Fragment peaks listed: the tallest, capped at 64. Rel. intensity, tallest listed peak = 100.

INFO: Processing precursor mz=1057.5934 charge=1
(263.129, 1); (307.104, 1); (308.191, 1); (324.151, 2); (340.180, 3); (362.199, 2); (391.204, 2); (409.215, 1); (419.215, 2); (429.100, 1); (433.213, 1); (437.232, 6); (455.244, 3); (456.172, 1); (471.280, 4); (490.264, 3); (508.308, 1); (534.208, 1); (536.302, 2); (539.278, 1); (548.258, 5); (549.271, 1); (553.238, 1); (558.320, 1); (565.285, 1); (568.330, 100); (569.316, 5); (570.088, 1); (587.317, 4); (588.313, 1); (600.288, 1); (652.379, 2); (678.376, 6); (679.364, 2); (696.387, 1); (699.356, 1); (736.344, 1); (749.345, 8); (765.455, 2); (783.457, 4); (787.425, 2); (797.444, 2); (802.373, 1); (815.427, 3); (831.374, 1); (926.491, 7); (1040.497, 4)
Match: VYVQPPLEL (99%)
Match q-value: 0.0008 | Measured neutral mass: 1056.586 Da
Marked peaks: y4 at 471.280, y5 at 568.330, y6 at 696.387, b2 at 263.129, b3 at 362.199, b4 at 490.264, b5 at 587.317, b7 at 797.444, b8 at 926.491, y6-H2O at 678.376, y6-NH3 at 679.364, b5-H2O at 569.316, PPL internal at 308.191, PLE internal at 340.180, PPLE internal at 437.232, b5 isotope at 588.313

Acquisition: Sample species: Homo sapiens. The sample: material: pleural effusion cells; clinical group: epithelioid malignant pleural mesothelioma; extract: HLA class I peptides (W6/32 immunoprecipitation). There was no protease digestion in this experiment. Acquisition instrument: Bruker Daltonics timsTOF series.